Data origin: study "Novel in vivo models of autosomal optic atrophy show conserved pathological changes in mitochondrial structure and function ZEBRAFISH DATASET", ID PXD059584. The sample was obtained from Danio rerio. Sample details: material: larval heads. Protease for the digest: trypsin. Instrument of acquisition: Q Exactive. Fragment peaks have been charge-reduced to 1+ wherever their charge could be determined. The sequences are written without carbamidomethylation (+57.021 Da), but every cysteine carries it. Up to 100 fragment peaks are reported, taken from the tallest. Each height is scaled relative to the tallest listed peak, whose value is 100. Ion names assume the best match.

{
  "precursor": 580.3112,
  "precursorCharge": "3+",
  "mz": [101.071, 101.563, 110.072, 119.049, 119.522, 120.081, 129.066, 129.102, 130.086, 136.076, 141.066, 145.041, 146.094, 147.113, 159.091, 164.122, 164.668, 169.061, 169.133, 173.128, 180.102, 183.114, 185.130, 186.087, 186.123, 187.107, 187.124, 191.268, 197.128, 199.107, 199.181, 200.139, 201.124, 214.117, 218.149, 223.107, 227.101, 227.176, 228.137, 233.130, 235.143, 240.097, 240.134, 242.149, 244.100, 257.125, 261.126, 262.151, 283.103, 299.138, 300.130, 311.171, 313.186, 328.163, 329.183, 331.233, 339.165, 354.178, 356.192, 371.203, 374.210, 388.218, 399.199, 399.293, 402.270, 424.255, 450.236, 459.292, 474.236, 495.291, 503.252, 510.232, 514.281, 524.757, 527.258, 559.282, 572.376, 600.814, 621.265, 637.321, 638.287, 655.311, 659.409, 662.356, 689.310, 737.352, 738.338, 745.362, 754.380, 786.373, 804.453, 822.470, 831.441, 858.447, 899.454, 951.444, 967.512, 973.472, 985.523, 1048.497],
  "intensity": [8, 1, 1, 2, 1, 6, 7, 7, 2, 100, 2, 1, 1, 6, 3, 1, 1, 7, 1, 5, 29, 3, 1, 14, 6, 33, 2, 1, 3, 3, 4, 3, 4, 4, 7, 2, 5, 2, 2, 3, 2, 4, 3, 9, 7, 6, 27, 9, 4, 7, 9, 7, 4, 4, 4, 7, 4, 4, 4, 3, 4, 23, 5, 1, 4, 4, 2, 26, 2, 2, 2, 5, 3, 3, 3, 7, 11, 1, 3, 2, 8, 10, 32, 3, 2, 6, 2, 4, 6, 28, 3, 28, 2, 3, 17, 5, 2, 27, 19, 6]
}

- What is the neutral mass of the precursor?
  M = (m/z − 1.00728) × 3 = 1737.912 Da.

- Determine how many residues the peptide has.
  16 residues in total.

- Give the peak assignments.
  147.113 -> y(1), 218.149 -> y(2), 331.233 -> y(3), 402.270 -> y(4), 459.292 -> y(5), 572.376 -> y(6), 659.409 -> y(7), 822.470 -> y(8), 186.087 -> b(2), 300.130 -> b(3), 399.199 -> b(4), 527.258 -> b(5), 655.311 -> b(6), 754.380 -> b(7), 129.102 -> y(1)-H2O, 130.086 -> y(1)-NH3, 200.139 -> y(2)-H2O, 201.124 -> y(2)-NH3, 804.453 -> y(8)-H2O, 662.356 -> y(12)-NH3^2, 169.061 -> b(2)-NH3, 283.103 -> b(3)-NH3, 510.232 -> b(5)-NH3, 638.287 -> b(6)-NH3, 737.352 -> b(7)-NH3, 371.203 -> a(4), 129.066 -> int GA, 185.130 -> int AL, 186.123 -> int NV-CO, 214.117 -> int NV, 242.149 -> int IGA, 257.125 -> int QQ, 313.186 -> int GALA, 329.183 -> int SIGA, 356.192 -> int VQQ, 101.071 -> Q immonium, 136.076 -> Y immonium

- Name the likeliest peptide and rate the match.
  GQNVQQVYYSIGALAK
ID confidence: 0.99

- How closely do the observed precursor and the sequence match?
  By calculation the m/z is 580.3089, which means an error of +3.9 ppm.

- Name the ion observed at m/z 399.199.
  The peak at m/z 399.199 is the ion b(4), which here means the first 4 residues (GQNV), charge 1+.

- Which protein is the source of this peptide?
  Slow myosin heavy chain 2 (smyhc2, B6IDE1), residues 414 to 429; it is shared, with other genes numbering 1.